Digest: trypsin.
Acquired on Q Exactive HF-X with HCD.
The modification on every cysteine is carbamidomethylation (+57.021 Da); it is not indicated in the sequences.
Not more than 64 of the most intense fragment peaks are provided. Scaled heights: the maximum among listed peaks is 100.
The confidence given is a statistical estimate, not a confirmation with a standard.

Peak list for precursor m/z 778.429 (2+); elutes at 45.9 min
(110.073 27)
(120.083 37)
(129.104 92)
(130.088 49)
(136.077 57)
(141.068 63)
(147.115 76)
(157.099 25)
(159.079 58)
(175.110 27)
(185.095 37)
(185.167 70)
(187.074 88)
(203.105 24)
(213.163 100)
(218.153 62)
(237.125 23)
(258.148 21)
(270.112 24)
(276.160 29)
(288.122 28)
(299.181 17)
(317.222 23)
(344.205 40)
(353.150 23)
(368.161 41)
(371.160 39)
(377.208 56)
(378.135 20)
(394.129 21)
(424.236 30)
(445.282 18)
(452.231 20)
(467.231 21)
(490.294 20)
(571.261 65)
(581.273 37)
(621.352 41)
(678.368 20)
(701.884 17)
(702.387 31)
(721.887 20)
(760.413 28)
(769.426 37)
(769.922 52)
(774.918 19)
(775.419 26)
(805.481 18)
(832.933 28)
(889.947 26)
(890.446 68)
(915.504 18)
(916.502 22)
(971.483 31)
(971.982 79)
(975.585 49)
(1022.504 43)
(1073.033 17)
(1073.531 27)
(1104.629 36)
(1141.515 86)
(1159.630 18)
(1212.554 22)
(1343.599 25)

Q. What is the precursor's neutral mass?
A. With 1.00728 as the proton mass, (m/z − 1.00728) × 2 = 1554.843 Da.

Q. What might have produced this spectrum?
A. LSNHEGLTTLLTEK
Probability: 99%
Next best: none close

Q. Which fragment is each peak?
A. 110.073 H immonium | 129.104 y(1)-H2O | 130.088 y(1)-NH3 | 147.115 y(1) | 258.148 y(2)-H2O | 276.160 y(2) | 377.208 y(3) | 424.236 a(4) | 452.231 b(4) | 490.294 y(4) | 581.273 b(5) | 621.352 y(11) 2+ | 678.368 y(12) 2+ | 721.887 y(13) 2+ | 769.426 parent-H2O 2+ | 769.922 parent-NH3 2+ | 805.481 y(7) | 975.585 y(9) | 1104.629 y(10)

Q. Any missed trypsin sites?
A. None present.

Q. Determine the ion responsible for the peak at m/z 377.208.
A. mz=377.208; ion=y(3); description=the last 3 residues (TEK), charge 1+